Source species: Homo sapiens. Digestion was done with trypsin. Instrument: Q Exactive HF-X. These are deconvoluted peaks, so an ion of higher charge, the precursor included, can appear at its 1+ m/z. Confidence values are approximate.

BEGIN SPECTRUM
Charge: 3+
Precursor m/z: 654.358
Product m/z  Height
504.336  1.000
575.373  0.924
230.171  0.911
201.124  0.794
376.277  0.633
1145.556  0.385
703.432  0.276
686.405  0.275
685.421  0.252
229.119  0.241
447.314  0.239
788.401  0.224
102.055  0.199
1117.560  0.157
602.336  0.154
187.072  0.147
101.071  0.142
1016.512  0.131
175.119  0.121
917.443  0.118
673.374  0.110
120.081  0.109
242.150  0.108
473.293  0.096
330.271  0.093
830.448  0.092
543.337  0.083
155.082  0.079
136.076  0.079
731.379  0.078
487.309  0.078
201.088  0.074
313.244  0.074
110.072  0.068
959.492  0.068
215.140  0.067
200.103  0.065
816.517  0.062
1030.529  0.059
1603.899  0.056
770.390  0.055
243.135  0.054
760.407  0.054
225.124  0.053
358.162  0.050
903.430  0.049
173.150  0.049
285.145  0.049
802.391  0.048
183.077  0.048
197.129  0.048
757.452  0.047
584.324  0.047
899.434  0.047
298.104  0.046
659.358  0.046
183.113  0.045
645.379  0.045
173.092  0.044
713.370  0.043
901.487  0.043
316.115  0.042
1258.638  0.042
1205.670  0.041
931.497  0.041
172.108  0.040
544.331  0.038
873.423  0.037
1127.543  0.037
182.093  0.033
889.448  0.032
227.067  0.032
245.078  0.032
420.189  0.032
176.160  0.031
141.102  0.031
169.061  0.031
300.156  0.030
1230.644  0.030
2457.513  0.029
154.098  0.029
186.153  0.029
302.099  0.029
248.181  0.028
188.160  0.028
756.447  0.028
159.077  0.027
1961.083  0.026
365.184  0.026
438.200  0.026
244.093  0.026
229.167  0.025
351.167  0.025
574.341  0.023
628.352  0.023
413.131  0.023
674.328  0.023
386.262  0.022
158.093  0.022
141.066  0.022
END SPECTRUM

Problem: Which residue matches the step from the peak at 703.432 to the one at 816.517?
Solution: The difference is 113.085, which corresponds to leucine or isoleucine (L/I), residue mass 113.084.

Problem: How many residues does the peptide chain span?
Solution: 14 residues.

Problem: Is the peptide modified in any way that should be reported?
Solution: Yep: a TMT 6/10/11-plex tag on K5 and a TMT 6/10/11-plex tag on K14.

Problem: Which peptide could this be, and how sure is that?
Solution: DLEDK[TMT6plex]EGEIQAGAK[TMT6plex] [confident]

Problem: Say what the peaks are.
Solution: 101.071 (Q immonium) | 102.055 (E immonium) | 159.077 (int. EG-CO) | 169.061 (int. EG-H2O) | 172.108 (int. QA-CO) | 187.072 (int. EG) | 200.103 (int. QA) | 201.124 (a2) | 215.140 (int. LE-CO) | 225.124 (int. LE-H2O) | 227.067 (int. ED-H2O) | 229.119 (b2) | 230.171 (intact tag) | 242.150 (int. IQ) | 243.135 (int. LE) | 245.078 (int. ED) | 298.104 (int. EGE-H2O) | 300.156 (int. GEI) | 316.115 (int. EGE) | 358.162 (b3) | 376.277 (y1) | 447.314 (y2) | 473.293 (int. DK[TMT6plex]) | 487.309 (y3-NH3) | 504.336 (y3) | 544.331 (int. K[TMT6plex]EG) | 575.373 (y4) | 584.324 (int. EDK[TMT6plex]-H2O) | 602.336 (int. EDK[TMT6plex]) | 659.358 (int. DK[TMT6plex]EG) | 673.374 (int. K[TMT6plex]EGE) | 686.405 (y5-NH3) | 703.432 (y5) | 731.379 (int. EDK[TMT6plex]E) | 816.517 (y6) | 830.448 (b5) | 931.497 (a6) | 959.492 (b6) | 1016.512 (b7) | 1117.560 (a8) | 1127.543 (b8-H2O) | 1145.556 (b8) | 1230.644 (a9) | 1258.638 (b9) | 1603.899 (y11)

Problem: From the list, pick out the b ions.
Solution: b2, b3, b5, b6, b7, b8 and b9.

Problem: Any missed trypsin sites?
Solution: 1 missed: after K5.

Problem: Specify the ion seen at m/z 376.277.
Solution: For m/z 376.277, the assignment is y1: the last residue (K), charge 1+.

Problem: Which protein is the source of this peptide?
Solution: Cytoplasmic dynein 1 intermediate chain 2 (DYNC1I2, Q13409), residues 251 to 264.